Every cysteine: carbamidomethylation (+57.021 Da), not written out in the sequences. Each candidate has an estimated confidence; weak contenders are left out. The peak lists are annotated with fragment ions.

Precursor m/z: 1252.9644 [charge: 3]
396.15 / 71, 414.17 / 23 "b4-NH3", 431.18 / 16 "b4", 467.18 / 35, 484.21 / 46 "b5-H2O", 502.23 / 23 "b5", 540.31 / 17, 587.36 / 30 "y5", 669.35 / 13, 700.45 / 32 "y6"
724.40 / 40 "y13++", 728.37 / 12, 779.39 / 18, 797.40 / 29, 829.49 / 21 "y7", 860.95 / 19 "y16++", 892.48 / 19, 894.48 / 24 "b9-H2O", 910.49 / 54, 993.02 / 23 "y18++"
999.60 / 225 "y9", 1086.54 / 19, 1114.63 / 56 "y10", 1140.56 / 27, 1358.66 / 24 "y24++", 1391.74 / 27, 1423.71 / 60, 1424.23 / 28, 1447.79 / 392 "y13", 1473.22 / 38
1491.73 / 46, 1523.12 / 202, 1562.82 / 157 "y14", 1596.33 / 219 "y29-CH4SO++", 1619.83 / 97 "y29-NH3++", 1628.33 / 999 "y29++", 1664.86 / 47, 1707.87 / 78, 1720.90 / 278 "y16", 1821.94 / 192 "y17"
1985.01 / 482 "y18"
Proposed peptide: QSQSAPLTVEEQIM[+15.9949]TIYTGTN[+0.9840]GYLDGLEIGQVRK (prob. 90%)
Chemical formula: C162H262N42O58S; Theoretical neutral mass: 3755.8564 Da; Error: +4.0 ppm; Bonds covered: 13 of 33; Protein match: ATP synthase subunit alpha, chloroplastic (atpA, P56757); Residues the ladder does not order: Q1-S4, P6-E10, E11-I16, G19-T20, G22-L24, G26-L27, G30-K34

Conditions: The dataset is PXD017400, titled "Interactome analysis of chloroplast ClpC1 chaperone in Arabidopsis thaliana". The sample material stems from Arabidopsis thaliana. Experimental condition: material: rosette leaf, StrepTactin affinity eluate. Peptides were produced with trypsin as the protease. Acquisition was done on Q Exactive.